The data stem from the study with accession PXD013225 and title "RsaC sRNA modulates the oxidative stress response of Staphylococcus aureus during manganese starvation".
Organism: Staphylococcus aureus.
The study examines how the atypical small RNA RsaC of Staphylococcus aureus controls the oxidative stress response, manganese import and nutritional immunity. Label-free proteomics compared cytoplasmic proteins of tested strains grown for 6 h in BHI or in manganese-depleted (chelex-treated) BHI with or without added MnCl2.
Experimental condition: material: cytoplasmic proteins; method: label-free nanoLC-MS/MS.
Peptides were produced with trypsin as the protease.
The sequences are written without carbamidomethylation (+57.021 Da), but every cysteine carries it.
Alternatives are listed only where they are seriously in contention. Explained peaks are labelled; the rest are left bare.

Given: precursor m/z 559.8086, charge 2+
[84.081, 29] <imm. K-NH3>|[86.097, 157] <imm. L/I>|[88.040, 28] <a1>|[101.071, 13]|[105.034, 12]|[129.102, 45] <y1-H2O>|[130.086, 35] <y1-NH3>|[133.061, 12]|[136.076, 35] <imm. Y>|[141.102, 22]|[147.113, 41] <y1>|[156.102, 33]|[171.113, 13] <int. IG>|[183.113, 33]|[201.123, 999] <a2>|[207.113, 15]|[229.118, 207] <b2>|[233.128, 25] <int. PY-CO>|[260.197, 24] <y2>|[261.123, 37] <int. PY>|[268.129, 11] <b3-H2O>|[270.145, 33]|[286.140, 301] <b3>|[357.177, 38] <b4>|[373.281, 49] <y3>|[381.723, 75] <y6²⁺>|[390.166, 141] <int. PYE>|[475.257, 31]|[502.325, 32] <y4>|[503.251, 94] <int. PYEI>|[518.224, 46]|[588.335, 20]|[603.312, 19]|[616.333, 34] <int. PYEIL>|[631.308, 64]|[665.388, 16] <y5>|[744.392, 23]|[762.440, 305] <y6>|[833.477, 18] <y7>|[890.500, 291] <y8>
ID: DIGAPYEILK (0.99)
Calculated monoisotopic mass: 1117.6019 Da
Precursor error: +0.6 ppm
Matched intensity: 89%
Bonds covered: 8 of 9
Organism: Staphylococcus aureus
Neutral mass: 1117.603 Da
Order taken from the database: D1-I2